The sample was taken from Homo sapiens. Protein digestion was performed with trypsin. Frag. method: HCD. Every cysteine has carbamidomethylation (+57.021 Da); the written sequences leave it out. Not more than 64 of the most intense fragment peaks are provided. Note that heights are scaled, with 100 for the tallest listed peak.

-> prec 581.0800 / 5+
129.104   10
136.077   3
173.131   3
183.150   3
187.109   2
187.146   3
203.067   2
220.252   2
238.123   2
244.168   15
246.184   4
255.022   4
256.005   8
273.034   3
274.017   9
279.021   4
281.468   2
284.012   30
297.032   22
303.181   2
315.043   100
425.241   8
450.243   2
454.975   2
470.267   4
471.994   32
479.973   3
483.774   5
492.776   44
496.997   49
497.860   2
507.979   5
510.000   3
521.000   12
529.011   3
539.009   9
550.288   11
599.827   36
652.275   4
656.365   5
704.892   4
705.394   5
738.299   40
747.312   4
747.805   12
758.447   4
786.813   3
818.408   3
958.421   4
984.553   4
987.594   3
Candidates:
  EGDSEKESEKSDGDPIVDPEKEKEPK (90%)
Modified residues: none
Calculated monoisotopic mass: 2900.3411 Da
Mass error: +7.8 ppm
Share of listed intensity explained: 37%
Bonds covered: 8 of 25
Protein match: SWI/SNF complex subunit SMARCC2 (SMARCC2, Q8TAQ2)
Residues: 803-828
Protein's organism: Homo sapiens
Neutral mass: 2900.364 Da
Annotated peaks:
129.104   10 <y1-H2O>
136.077   3 <?>
173.131   3 <?>
183.150   3 <?>
187.109   2 <y3++>
187.146   3 <?>
203.067   2 <?>
220.252   2 <?>
238.123   2 <?>
244.168   15 <y2>
246.184   4 <?>
255.022   4 <?>
256.005   8 <?>
273.034   3 <?>
274.017   9 <?>
279.021   4 <?>
281.468   2 <?>
284.012   30 <?>
297.032   22 <?>
303.181   2 <?>
315.043   100 <?>
425.241   8 <DPIV internal>
450.243   2 <?>
454.975   2 <?>
470.267   4 <y12+++>
471.994   32 <?>
479.973   3 <?>
483.774   5 <y8-H2O++>
492.776   44 <y8++>
496.997   49 <?>
497.860   2 <?>
507.979   5 <?>
510.000   3 <?>
521.000   12 <?>
529.011   3 <?>
539.009   9 <?>
550.288   11 <y9++>
599.827   36 <y10++>
652.275   4 <b12-H2O++>
656.365   5 <y11++>
704.892   4 <y12++>
705.394   5 <y12++ 13C>
738.299   40 <b14-H2O++>
747.312   4 <b14++>
747.805   12 <?>
758.447   4 <y6>
786.813   3 <b15-H2O++>
818.408   3 <?>
958.421   4 <?>
984.553   4 <y8>
987.594   3 <?>